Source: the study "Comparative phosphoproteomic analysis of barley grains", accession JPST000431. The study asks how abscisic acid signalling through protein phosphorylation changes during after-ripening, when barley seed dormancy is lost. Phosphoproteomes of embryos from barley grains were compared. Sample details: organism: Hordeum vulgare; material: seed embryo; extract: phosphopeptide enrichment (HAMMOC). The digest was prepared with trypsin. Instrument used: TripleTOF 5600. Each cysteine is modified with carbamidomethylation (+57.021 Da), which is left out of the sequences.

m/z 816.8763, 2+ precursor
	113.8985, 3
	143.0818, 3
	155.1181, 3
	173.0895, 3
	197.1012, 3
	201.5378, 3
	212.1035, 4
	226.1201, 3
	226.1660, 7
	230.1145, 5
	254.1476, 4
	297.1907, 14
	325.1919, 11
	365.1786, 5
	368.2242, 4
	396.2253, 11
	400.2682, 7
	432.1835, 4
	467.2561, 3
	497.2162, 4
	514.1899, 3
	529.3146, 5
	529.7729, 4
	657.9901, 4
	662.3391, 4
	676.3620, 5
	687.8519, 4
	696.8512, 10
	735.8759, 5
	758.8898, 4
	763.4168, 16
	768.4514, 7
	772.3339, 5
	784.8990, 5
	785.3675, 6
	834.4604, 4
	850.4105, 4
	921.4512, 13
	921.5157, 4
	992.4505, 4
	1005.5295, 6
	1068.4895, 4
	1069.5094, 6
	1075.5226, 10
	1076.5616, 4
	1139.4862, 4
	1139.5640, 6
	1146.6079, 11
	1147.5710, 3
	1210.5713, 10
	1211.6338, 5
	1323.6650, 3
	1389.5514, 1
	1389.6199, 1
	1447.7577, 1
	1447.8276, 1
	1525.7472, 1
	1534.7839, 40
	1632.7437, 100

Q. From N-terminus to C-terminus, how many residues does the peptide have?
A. Number of residues: 15.

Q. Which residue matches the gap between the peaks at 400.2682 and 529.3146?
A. The step is 129.0464; glutamate (E) has residue mass 129.0426 and matches it.

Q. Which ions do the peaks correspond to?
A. y3 +RPK 400.2682, y4 +E 529.3146, y6 +SF 763.4168, y7 +A 834.4604, y10 +AM(ox)S 1139.5640, y11 +A 1210.5713, y12 +I 1323.6650, y12(2+) 662.3391, b2 +AA 143.0818, y13-98(2+) 696.8512, b3-98 212.1035, b4-98 325.1919, b5-98 396.2253, b6-98 467.2561, parent 1632.7437

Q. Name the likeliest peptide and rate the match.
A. AAS(ph)IAAM(ox)SASFERPK, 98%

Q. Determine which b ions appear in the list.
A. b2.

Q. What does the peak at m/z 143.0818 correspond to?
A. The signal at m/z 143.0818 is annotated b2: the first 2 residues (AA), charge 1+.